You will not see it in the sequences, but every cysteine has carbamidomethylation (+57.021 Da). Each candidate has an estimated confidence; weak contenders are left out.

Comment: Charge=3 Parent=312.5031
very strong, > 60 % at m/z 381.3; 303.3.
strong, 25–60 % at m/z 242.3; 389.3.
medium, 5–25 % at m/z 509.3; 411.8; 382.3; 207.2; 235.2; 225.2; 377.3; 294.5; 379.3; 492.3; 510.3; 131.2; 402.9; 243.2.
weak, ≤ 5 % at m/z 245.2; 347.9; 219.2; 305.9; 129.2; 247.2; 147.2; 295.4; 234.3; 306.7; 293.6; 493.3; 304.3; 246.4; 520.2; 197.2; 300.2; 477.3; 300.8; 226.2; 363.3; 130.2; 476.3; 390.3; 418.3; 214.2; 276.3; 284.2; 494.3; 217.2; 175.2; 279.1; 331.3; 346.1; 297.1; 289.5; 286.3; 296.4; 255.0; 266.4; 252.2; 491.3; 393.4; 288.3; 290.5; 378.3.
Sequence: IKFEDQR
Chance of being right: 65%
Lower-ranked matches: anything else, probability 35%
Neutral mass: 934.487 Da
Annotated peaks: 225.2 -> b2-NH3, 242.3 -> b2, 303.3 -> y2, 381.3 -> b6++, 389.3 -> b3, 390.3 -> b3 isotope, 411.8 -> y6++

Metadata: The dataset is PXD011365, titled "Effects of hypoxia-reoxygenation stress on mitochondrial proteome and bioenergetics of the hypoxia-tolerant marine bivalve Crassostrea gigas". Sample source (organism): Magallana gigas. Sample details: material: gill mitochondria; extract: phosphoprotein-enriched mitochondrial proteins. Cleavage enzyme: trypsin. For these spectra the fragmentation method was CID. Expect fragment mass errors of up to 0.5 m/z.